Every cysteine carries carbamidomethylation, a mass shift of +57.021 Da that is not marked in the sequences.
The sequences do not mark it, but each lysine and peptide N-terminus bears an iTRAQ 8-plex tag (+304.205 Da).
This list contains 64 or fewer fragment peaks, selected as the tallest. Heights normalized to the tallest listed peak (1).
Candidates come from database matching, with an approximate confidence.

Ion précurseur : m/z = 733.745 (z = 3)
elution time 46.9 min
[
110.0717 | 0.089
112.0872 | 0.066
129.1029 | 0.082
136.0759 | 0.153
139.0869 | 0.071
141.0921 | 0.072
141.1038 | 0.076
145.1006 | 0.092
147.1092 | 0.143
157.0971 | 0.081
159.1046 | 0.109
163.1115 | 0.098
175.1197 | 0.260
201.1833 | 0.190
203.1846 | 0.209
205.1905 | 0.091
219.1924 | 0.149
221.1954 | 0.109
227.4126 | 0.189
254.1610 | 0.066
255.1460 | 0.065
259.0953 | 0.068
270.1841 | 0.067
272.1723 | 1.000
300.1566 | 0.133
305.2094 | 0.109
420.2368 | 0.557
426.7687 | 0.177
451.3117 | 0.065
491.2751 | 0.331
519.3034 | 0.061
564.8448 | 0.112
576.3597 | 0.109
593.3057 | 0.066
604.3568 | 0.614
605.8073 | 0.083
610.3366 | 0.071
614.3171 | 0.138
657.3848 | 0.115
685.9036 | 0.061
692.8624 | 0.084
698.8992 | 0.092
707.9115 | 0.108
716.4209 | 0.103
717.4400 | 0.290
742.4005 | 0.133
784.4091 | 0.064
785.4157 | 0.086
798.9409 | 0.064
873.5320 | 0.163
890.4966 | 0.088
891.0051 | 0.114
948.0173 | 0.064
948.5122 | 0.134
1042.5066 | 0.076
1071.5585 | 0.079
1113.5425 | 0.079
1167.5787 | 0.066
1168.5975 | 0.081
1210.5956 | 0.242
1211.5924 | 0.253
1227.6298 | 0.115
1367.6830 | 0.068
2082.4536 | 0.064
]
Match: DALLVGVPAGSNPFREPR [fairly high]
Elemental formula: C91[13C]7H159N28[15N]O28
Intensity explained: 55%
Backbone bonds with an ion: 8 of 17
Precursor neutral mass: 2198.213 Da
Order not shown by the fragments: V5-G6, P8-E16
Fragment matches: 272.1723: y2+, 604.3568: b3+, 420.2368: b1+, 491.2751: b2+, 717.4400: b4+, 175.1197: y1+, 1211.5924: y11-NH3+ isotope, 1210.5956: y11-NH3+, 873.5320: b6+, 614.3171: y11++, 1227.6298: y11+, 891.0051: b15-H2O++, 576.3597: a3+, 305.2094: whole tag, 890.4966: y17++, 605.8073: y11-NH3++, 129.1029: internal VG-CO, 157.0971: internal VG, 1113.5425: y10-NH3+, 1042.5066: y9-NH3+, 254.1610: y2-H2O+, 112.0872: imm. R-NH3, 255.1460: y2-NH3+, 784.4091: y6-NH3+

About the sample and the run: This one is from Capra hircus. Recorded for this sample: strain: Anhui white goat; material: ovary; itraq mix: prepubertal and pubertal ovaries. Proteins were digested with trypsin. Which instrument? Q Exactive HF.